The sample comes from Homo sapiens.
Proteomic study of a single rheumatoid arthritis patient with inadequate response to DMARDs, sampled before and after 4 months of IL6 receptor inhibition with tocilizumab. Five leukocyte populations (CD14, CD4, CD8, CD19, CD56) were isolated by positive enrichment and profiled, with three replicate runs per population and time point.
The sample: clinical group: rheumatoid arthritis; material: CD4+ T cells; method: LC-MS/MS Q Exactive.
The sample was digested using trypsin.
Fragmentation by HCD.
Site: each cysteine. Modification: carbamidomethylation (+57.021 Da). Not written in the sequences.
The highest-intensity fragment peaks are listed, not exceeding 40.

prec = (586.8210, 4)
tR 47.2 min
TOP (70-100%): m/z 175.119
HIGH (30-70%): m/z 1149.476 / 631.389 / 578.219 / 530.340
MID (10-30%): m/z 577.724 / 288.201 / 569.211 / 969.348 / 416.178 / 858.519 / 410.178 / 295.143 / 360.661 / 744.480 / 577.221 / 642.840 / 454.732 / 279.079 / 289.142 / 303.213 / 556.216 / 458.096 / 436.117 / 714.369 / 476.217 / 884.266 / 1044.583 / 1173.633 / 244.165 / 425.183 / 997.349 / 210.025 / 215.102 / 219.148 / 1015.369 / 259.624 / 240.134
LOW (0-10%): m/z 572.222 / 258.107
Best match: VDEKTKEVIQEWNLTNIKR with an M+1 precursor - 90%
PTMs: none
Chemical formula: C103H171N29O33
Calculated mass: 2342.2594 Da
Explained intensity: 35%
Protein's organism: Homo sapiens
Neutral mass: 2343.255 Da (M+1 peak)
Order not fixed by the main ion series: V1-D2, E3-Q10, N16-I17
Annotated peaks:
175.119 → y1
215.102 → b2
303.213 → y2
530.340 → y4
631.389 → y5
642.840 → y10-NH3++
744.480 → y6
858.519 → y7
1044.583 → y8
1173.633 → y9